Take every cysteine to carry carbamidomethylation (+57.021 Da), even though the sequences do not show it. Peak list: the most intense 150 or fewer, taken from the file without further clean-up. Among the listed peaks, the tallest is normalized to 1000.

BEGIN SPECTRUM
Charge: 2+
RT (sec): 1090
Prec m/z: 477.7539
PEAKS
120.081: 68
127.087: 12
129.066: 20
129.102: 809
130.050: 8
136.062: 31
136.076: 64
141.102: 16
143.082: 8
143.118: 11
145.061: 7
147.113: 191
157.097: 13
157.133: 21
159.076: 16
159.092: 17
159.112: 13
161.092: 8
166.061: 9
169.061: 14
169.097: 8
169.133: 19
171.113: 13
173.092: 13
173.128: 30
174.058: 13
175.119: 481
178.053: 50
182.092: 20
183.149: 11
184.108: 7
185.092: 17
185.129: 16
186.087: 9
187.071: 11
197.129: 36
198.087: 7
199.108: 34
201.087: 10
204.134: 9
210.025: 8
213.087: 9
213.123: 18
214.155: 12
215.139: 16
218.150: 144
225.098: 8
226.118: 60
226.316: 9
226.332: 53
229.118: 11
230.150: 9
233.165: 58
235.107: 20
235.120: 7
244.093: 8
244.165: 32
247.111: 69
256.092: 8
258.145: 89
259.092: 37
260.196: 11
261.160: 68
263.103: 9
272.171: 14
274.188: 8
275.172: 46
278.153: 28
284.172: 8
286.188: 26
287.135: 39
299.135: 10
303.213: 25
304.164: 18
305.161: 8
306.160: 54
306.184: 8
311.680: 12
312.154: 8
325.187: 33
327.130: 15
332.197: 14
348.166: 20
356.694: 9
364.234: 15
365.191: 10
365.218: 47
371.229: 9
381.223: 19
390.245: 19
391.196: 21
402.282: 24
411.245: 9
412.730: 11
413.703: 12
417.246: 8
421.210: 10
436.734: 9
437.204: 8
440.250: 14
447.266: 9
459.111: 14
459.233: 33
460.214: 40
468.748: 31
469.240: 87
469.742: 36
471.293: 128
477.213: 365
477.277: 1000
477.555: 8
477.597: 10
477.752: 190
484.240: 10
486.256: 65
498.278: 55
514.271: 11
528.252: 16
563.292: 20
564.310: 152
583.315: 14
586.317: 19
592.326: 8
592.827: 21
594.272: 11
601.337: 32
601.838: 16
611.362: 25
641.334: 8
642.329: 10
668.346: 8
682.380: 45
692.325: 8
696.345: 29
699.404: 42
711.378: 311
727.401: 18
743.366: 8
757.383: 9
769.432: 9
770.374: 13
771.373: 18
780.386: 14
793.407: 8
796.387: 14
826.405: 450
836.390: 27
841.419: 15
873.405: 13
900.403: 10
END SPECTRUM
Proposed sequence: IAEIHESR (probable)
Modified residues: none
Error: +0.2 ppm
Explained intensity: 16%
Bonds covered: 6 of 7
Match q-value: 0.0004
Source protein: Phosphatidylinositol 3-kinase regulatory subunit beta (Pik3r2, Q63788)
Position in protein: 526-533
Protein's organism: Rattus norvegicus
Precursor neutral mass: 953.493 Da
Residues the ladder does not order: E6-S7
Assigned peaks: y1 (175.119), y3 (391.196), y4 (528.252), y5 (641.334), y6 (770.374), y7 (841.419), y7 2+ (421.210), b2 (185.129), b5 (564.310), b7 (780.386), a2 (157.133), prec-H2O 2+ (468.748), prec-NH3 2+ (469.240), prec 2+ (477.752), prec-NH3 2+ isotope (469.742)

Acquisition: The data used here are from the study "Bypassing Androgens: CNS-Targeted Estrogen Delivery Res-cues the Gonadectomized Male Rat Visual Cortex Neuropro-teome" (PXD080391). The sample derives from Rattus norvegicus. Conditions of this sample: strain: Brown Norway; material: visual cortex; treatment: orchiectomy. Proteins were proteolysed with trypsin. What were the spectra measured on? Orbitrap Exploris 480.